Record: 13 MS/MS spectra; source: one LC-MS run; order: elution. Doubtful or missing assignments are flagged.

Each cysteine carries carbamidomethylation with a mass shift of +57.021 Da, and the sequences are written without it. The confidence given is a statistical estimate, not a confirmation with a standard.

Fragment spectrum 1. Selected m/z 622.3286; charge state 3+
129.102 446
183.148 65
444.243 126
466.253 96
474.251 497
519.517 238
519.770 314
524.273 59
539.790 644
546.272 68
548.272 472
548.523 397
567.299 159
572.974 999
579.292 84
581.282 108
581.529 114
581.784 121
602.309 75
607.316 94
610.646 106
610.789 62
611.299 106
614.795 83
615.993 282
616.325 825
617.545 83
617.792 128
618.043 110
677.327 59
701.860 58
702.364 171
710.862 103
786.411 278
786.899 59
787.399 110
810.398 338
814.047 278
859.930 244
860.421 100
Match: KVTDARDGQSRTVRQF picked at isotope +1 (low)
Peak assignments: b(4) = 444.243, y(9)^2+ = 539.790, p-H2O^3+ = 615.993, p-NH3^3+ = 616.325, y(12)-H2O^2+ = 701.860, y(12)-NH3^2+ = 702.364, y(12)^2+ = 710.862, b(7) = 786.411, y(14)-NH3^2+ = 810.398, y(15)-NH3^2+ = 859.930

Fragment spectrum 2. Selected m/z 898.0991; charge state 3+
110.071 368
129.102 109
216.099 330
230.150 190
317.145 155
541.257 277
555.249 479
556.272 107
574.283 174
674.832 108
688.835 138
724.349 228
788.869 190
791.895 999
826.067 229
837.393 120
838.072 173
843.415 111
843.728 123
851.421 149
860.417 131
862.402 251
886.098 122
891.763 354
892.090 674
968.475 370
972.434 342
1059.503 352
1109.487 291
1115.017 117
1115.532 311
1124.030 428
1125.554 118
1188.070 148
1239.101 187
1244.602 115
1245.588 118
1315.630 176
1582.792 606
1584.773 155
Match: TNTKESSSHHPGIAEFPSRGKSSSY picked at isotope +1 (high)
Theoretical neutral mass: 2690.2685 Da
Residues whose order the peaks leave open: T1-N2, S6-H9, P11-I13, P17-Y25
Peak assignments: immonium H = 110.071, b(2) = 216.099, internal TK = 230.150, b(3) = 317.145, b(10)^2+ = 555.249, b(5)-H2O = 556.272, b(5) = 574.283, b(13)^2+ = 688.835, b(14)^2+ = 724.349, b(15)^2+ = 788.869, y(15)^2+ = 791.895, y(23)^3+ = 826.067, y(16)-H2O^2+ = 851.421, y(16)^2+ = 860.417, b(16)^2+ = 862.402, p-H2O^3+ = 891.763, p-NH3^3+ = 892.090, y(9) = 968.475, b(9) = 972.434, y(20)^2+ = 1059.503, b(10) = 1109.487, y(21)-H2O^2+ = 1115.017, y(10) = 1115.532, y(21)^2+ = 1124.030, y(22)^2+ = 1188.070, y(11) = 1244.602, y(12) = 1315.630, y(15) = 1582.792

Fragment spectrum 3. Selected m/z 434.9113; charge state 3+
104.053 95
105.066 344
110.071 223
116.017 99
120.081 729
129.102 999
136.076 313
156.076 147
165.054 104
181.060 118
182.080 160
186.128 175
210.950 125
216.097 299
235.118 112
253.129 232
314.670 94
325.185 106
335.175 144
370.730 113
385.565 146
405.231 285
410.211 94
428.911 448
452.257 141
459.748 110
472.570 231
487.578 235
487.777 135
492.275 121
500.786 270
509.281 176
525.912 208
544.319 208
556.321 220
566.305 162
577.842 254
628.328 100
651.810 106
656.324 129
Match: SQLAKAQLQKGM (high)
Theoretical neutral mass: 1301.7126 Da
Peptide ends: one end was not made by the enzyme
Residues whose order the peaks leave open: S1-Q2, K5-Q9, K10-M12
Peak assignments: immonium M = 104.053, b(2) = 216.097, y(3) = 335.175, p-H2O^3+ = 428.911, y(8)^2+ = 452.257, y(9)^2+ = 487.777, y(10)^2+ = 544.319

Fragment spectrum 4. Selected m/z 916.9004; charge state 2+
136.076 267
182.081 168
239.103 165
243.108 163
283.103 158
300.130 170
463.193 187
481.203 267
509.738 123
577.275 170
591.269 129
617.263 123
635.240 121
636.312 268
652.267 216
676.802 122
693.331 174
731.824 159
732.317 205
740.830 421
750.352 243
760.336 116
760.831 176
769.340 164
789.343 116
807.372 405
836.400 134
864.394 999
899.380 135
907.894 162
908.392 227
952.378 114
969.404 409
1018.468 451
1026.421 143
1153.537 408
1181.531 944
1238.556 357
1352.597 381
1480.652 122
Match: SSR(+28.03)GGYGGGGPGYGNQGGGY (moderate)
Peak assignments: immonium Y = 136.076, y(1) = 182.081, y(2) = 239.103, internal NQ = 243.108, internal GNQ = 300.130, internal YGNQ = 463.193, y(5) = 481.203, b(12)^2+ = 509.738, b(13)^2+ = 591.269, internal PGYGNQ = 617.263, y(7)-NH3 = 635.240, b(6) = 636.312, y(7) = 652.267, b(15)^2+ = 676.802, b(7) = 693.331, b(16)-H2O^2+ = 731.824, b(16)-NH3^2+ = 732.317, b(16)^2+ = 740.830, b(8) = 750.352, b(17)-H2O^2+ = 760.336, b(17)-NH3^2+ = 760.831, b(17)^2+ = 769.340, b(18)-NH3^2+ = 789.343, b(9) = 807.372, a(10) = 836.400, b(10) = 864.394, p-H2O^2+ = 907.894, p-NH3^2+ = 908.392, y(10)-NH3 = 952.378, y(10) = 969.404, b(12) = 1018.468, y(11) = 1026.421, a(13) = 1153.537, b(13) = 1181.531, b(14) = 1238.556, b(15) = 1352.597, b(16) = 1480.652

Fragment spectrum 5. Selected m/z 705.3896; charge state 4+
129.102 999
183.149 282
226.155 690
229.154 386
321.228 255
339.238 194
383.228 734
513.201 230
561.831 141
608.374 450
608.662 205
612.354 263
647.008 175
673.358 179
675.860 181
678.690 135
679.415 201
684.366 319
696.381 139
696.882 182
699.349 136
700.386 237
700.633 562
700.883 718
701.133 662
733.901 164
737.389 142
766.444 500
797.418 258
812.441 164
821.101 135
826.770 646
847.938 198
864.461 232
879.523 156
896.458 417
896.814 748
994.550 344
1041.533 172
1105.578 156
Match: KPLPGRTAASGAAGDKDTKDISAPKPGPL picked at isotope +2 (high)
Theoretical neutral mass: 2815.5192 Da
Residues whose order the peaks leave open: P4-D15, K16-D17, P24-K25, P26-G27, P28-L29
Peak assignments: b(2) = 226.155, y(2) = 229.154, b(3)-H2O = 321.228, b(3) = 339.238, y(4) = 383.228, y(11)^2+ = 561.831, y(6) = 608.374, y(12)^2+ = 612.354, b(15)^2+ = 675.860, y(7) = 679.415, b(21)^3+ = 684.366, p-H2O^4+ = 700.386, p-NH3^4+ = 700.633, p-NH3^4+ isotope = 700.883, p-NH3^4+ 2nd isotope = 701.133, y(8) = 766.444, b(17)^2+ = 797.418, y(26)^3+ = 826.770, b(18)^2+ = 847.938, y(27)^3+ = 864.461, y(9) = 879.523, y(28)^3+ = 896.814, y(10) = 994.550

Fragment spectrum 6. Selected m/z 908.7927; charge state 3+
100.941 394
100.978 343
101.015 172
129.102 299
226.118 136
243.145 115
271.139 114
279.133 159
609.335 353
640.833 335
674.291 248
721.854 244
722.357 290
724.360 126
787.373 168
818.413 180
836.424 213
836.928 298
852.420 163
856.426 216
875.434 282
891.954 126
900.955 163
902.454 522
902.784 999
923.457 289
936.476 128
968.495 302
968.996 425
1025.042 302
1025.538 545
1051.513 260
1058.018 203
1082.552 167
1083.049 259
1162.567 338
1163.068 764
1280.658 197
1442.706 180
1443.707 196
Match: VGNKCDLPSRTVDTKQAQDLARSY picked at isotope +2 (high)
Theoretical neutral mass: 2721.3504 Da
Residues whose order the peaks leave open: V1-N3, P8-D13, T14-K15, L20-Y24
Peak assignments: a(2) = 129.102, a(3) = 243.145, b(3) = 271.139, y(5) = 609.335, y(11)^2+ = 640.833, b(6) = 674.291, b(13)^2+ = 721.854, b(13)^2+ isotope = 722.357, y(6) = 724.360, b(7) = 787.373, b(15)^2+ = 836.424, b(15)^2+ isotope = 836.928, y(7) = 852.420, p-NH3^3+ = 902.454, p-NH3^3+ isotope = 902.784, y(8) = 923.457, y(17)^2+ = 968.495, y(17)^2+ isotope = 968.996, y(18)^2+ = 1025.042, y(18)^2+ isotope = 1025.538, y(9) = 1051.513, y(19)^2+ = 1082.552, y(19)^2+ isotope = 1083.049, y(20)^2+ = 1162.567, y(20)^2+ isotope = 1163.068, y(11) = 1280.658, b(13) = 1442.706, b(13) isotope = 1443.707

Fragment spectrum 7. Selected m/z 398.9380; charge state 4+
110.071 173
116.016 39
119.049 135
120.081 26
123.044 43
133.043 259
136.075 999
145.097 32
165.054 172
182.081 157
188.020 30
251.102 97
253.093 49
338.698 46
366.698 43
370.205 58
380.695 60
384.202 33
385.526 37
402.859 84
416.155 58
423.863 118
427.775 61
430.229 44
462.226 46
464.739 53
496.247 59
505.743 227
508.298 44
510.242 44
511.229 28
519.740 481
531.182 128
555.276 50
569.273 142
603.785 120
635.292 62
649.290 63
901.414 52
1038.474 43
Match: DYHDTRIHVCLY picked at isotope +1 (very high)
Theoretical neutral mass: 1590.7249 Da
Residues whose order the peaks leave open: D1-H3, T5-I7
Peak assignments: immonium H = 110.071, immonium C(cam) = 133.043, immonium Y = 136.075, y(1) = 182.081, a(2) = 251.102, internal HD = 253.093, b(3) = 416.155, internal TRIH = 508.298, internal HDTR = 510.242, b(8)-NH3^2+ = 511.229, b(8)^2+ = 519.740, b(4) = 531.182, b(9)^2+ = 569.273, b(10)^2+ = 649.290, b(7) = 901.414, b(8) = 1038.474

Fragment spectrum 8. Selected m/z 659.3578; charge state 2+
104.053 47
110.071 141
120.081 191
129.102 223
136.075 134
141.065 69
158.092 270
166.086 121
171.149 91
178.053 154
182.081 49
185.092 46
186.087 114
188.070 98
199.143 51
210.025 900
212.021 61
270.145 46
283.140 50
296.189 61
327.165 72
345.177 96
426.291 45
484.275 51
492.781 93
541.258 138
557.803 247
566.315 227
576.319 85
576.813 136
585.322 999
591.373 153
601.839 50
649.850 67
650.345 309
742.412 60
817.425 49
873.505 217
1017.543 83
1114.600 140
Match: NAPSLQDRLRF picked at isotope +1 (very high)
Theoretical neutral mass: 1315.6997 Da
Residues whose order the peaks leave open: S4-D7, R8-R10
Peak assignments: immonium F = 120.081, a(2) = 158.092, y(1) = 166.086, b(2) = 186.087, b(3) = 283.140, internal RLR = 426.291, internal PSLQD = 541.258, y(9)-NH3^2+ = 557.803, y(9)^2+ = 566.315, b(10)^2+ = 576.319, y(4) = 591.373, y(10)^2+ = 601.839, p-H2O^2+ = 649.850, p-NH3^2+ = 650.345, y(6)-NH3 = 817.425, y(8)-NH3 = 1017.543, y(9)-NH3 = 1114.600

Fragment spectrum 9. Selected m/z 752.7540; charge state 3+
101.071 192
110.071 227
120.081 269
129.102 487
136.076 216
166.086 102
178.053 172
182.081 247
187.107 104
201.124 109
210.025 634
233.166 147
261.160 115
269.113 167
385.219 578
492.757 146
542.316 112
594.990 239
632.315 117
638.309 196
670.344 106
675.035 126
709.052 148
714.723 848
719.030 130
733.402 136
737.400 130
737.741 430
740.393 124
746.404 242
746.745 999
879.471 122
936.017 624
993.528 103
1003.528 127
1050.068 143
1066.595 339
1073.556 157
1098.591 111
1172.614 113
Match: RLDLTGTSGTAVPARREIQTL picked at isotope +1 (high)
Theoretical neutral mass: 2254.2393 Da
Residues whose order the peaks leave open: T5-A11, P13-L21
Peak assignments: immonium Q = 101.071, b(3) = 385.219, b(10)-H2O^2+ = 492.757, y(9)^2+ = 542.316, b(7)-NH3 = 740.393, p-H2O^3+ = 746.404, p-NH3^3+ = 746.745, y(17)^2+ = 879.471, y(18)^2+ = 936.017, y(19)^2+ = 993.528, b(19)-NH3^2+ = 1003.528, y(20)^2+ = 1050.068, y(9)-NH3 = 1066.595, b(11) = 1073.556, b(12) = 1172.614

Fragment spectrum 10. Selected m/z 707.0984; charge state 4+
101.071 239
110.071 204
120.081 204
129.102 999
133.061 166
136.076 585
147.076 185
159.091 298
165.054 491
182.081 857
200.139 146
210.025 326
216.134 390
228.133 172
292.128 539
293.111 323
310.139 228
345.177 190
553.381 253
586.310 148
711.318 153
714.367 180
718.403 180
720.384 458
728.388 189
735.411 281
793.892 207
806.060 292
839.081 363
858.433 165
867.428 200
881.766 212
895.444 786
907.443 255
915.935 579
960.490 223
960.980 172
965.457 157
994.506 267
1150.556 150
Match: SKELQAAQARLGADM(+15.99)EDVCGRLVQY picked at isotope +1 (very high)
Theoretical neutral mass: 2823.3644 Da
Residues whose order the peaks leave open: S1-K2, L4-Q5, Q8-D14, G20-L22
Peak assignments: immonium Q = 101.071, immonium Y = 136.076, y(1) = 182.081, internal VQ-CO = 200.139, b(2) = 216.134, internal VQ = 228.133, y(2)-H2O = 292.128, y(2)-NH3 = 293.111, y(2) = 310.139, b(3) = 345.177, b(5) = 586.310, b(14)^2+ = 720.384, b(7) = 728.388, y(6) = 735.411, b(15)^2+ = 793.892, b(22)^3+ = 806.060, b(23)^3+ = 839.081, b(16)^2+ = 858.433, b(24)^3+ = 881.766, y(7) = 895.444, b(17)^2+ = 915.935, b(18)^2+ = 965.457, y(8) = 994.506

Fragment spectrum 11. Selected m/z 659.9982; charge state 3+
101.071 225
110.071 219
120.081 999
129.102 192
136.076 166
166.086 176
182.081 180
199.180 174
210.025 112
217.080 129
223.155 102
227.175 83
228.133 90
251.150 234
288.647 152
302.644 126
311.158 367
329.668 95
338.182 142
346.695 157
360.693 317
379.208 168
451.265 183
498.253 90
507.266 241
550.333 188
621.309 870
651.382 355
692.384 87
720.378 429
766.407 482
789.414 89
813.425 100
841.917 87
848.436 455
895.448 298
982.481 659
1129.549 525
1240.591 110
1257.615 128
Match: HLQQNVQFSEDTVRLY picked at isotope +1 (very high)
Theoretical neutral mass: 1975.9752 Da
Residues whose order the peaks leave open: H1-L2
Peak assignments: immonium Q = 101.071, immonium H = 110.071, immonium F = 120.081, immonium Y = 136.076, y(1) = 182.081, internal SE = 217.080, a(2) = 223.155, internal VQ = 228.133, b(2) = 251.150, b(5)-NH3^2+ = 302.644, b(5)^2+ = 311.158, b(6)^2+ = 360.693, b(3) = 379.208, y(3) = 451.265, b(8)^2+ = 498.253, b(4) = 507.266, y(4) = 550.333, b(5) = 621.309, y(5) = 651.382, a(6) = 692.384, b(6) = 720.378, y(6) = 766.407, b(14)^2+ = 841.917, b(7) = 848.436, y(7) = 895.448, y(8) = 982.481, y(9) = 1129.549, y(10)-NH3 = 1240.591, y(10) = 1257.615

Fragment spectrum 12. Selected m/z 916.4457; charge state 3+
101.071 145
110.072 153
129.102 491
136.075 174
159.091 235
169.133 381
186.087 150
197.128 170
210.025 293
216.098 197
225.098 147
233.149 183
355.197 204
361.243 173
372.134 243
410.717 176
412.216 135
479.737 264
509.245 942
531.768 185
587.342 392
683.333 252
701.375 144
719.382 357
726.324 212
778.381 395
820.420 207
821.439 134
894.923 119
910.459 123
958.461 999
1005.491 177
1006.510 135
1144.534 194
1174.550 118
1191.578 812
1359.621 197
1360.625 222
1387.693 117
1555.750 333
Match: HSVGQPLTGQGEPVSQWPCNPEKTL picked at isotope +1 (very high)
Theoretical neutral mass: 2745.3181 Da
Residues whose order the peaks leave open: H1-S2, V3-Q5, P6-L7, G9-G11, P13-V14, S15-Q16, P18-C19, P21-E22, T24-L25
Peak assignments: immonium Q = 101.071, immonium H = 110.072, immonium W = 159.091, internal PV-CO = 169.133, internal GQ = 186.087, internal PV = 197.128, internal SQ = 216.098, b(2) = 225.098, y(2) = 233.149, internal PEK = 355.197, y(3) = 361.243, internal PCN = 372.134, b(8)^2+ = 410.717, internal PVSQ = 412.216, y(8)^2+ = 479.737, b(5) = 509.245, b(11)^2+ = 531.768, y(5) = 587.342, y(6) = 701.375, b(7) = 719.382, internal PCNPEK = 726.324, y(13)^2+ = 778.381, b(8) = 820.420, b(17)^2+ = 894.923, y(8) = 958.461, y(9) = 1144.534, b(12)-NH3 = 1174.550, b(12) = 1191.578, y(11) = 1359.621, y(11) isotope = 1360.625, b(14) = 1387.693, y(13) = 1555.750

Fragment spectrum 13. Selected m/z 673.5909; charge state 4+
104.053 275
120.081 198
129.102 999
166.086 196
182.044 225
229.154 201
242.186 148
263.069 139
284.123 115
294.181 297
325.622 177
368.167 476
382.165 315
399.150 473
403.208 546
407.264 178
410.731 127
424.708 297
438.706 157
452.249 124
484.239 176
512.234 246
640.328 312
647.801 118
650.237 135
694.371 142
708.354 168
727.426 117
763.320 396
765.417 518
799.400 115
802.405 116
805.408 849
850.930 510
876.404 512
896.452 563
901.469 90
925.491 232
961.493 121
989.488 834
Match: DM(+15.99)ACRIILPPEKELAMPGEDLKF picked at isotope +2 (very high)
Theoretical neutral mass: 2688.3325 Da
Residues whose order the peaks leave open: D1-M2, A3-R5, P10-M16, G18-D20
Peak assignments: immonium M = 104.053, immonium F = 120.081, y(1) = 166.086, internal LK = 242.186, b(2) = 263.069, internal PGE = 284.123, y(2) = 294.181, b(5)^2+ = 325.622, b(6)^2+ = 382.165, internal PGED = 399.150, y(7)^2+ = 403.208, y(3) = 407.264, b(7)^2+ = 438.706, internal PPEK = 452.249, internal PEKE = 484.239, internal PGEDL = 512.234, internal PGEDLK = 640.328, b(5) = 650.237, internal PPEKEL = 694.371, y(6) = 708.354, b(6) = 763.320, y(14)^2+ = 802.405, y(7) = 805.408, y(15)^2+ = 850.930, b(7) = 876.404, b(8)-CH4SO = 925.491, a(8) = 961.493, b(8) = 989.488

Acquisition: Taxon: Homo sapiens. Sample details: material: prefrontal cortex, sarkosyl-insoluble filament extract; clinical group: FTLD-TDP type C; extract: sarkosyl-insoluble, chymotrypsin digest; fraction: 4. The protein sample was treated with chymotrypsin for digestion. Instrument used: Q Exactive Plus. Fragmentation used: HCD.